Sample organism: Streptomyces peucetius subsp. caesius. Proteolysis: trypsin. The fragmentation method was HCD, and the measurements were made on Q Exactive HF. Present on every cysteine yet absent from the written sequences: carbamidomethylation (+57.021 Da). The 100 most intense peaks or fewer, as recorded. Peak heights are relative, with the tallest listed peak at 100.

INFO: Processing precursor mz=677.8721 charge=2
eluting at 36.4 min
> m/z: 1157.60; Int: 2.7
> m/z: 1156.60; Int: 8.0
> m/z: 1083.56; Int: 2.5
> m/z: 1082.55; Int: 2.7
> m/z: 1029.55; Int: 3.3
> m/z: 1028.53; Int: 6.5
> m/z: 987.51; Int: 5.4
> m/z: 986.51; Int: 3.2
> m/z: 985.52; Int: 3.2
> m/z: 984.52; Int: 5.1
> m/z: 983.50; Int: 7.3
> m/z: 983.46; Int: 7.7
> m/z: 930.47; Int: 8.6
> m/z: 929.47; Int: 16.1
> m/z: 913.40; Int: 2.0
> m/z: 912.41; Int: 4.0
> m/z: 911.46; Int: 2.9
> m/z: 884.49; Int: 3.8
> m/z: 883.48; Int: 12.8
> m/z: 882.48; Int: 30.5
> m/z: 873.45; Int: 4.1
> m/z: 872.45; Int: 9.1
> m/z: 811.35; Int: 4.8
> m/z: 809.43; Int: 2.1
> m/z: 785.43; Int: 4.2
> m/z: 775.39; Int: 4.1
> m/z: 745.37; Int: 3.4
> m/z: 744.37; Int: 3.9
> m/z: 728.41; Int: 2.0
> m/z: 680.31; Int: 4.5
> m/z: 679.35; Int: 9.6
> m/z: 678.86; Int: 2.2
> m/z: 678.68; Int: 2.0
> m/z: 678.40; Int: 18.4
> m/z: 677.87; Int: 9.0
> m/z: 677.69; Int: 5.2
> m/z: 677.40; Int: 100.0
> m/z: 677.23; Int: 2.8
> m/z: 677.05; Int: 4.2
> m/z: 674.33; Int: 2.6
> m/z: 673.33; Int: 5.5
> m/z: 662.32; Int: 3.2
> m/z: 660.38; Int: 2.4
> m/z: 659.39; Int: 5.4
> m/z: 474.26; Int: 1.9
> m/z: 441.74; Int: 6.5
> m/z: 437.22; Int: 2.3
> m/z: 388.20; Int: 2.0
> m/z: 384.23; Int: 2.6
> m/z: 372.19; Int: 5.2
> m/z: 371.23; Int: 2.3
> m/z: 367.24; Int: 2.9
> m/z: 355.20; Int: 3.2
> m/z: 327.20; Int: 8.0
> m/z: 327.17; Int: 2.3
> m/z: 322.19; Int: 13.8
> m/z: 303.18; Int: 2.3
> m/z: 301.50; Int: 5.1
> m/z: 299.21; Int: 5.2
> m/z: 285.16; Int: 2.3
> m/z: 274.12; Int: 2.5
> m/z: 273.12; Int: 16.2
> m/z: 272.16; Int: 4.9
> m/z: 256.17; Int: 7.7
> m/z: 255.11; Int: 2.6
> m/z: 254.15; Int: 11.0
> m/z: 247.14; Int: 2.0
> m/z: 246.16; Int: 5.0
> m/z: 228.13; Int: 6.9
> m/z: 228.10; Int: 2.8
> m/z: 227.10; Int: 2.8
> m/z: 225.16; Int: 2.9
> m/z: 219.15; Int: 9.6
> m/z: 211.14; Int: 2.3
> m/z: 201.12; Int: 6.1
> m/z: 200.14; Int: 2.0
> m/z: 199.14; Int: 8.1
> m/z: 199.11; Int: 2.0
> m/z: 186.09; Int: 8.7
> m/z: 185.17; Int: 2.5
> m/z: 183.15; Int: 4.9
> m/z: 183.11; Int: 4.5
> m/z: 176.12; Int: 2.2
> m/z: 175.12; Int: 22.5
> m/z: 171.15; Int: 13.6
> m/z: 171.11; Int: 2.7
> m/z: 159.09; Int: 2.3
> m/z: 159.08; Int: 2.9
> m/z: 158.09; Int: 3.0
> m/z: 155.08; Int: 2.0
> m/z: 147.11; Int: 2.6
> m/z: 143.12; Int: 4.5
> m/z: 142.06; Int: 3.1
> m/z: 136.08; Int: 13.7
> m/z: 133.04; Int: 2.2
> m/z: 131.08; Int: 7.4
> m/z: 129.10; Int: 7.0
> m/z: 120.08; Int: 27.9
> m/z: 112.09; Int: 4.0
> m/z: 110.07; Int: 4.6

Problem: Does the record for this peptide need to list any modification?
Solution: Negative.

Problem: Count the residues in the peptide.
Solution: 14 amino acid residues.

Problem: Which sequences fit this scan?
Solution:
1. VVGAVGPLTEEGAR (99%)

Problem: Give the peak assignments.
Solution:
* 175.12 = y1
* 929.47 = y9
* 171.15 = a2
* 254.15 = int(VGP)
* 872.45 = y8
* 677.87 = precursor++
* 930.47 = y9 13C
* 199.14 = b2
* 327.20 = b4
* 1156.60 = y12
* 256.17 = b3
* 228.13 = int(VGA)
* 1028.53 = y10
* 299.21 = a4
* 246.16 = y2
* 775.39 = y7
* 873.45 = y8 13C
* 112.09 = imm R-NH3
* 662.32 = y6
* 158.09 = y1-NH3
* 911.46 = y9-H2O
* 1157.60 = y12 13C
* 1082.55 = y11-NH3
* 1083.56 = y11-NH3 13C
* 303.18 = y3
* 285.16 = int(GAVG)
* 176.12 = y1 13C
* 388.20 = y7++
Likely also present: ASLVTPGGVNSPVR/2 at m/z 677.38, with b2 159.08, b3 272.16, y7 728.41, y8 785.43, y9 882.48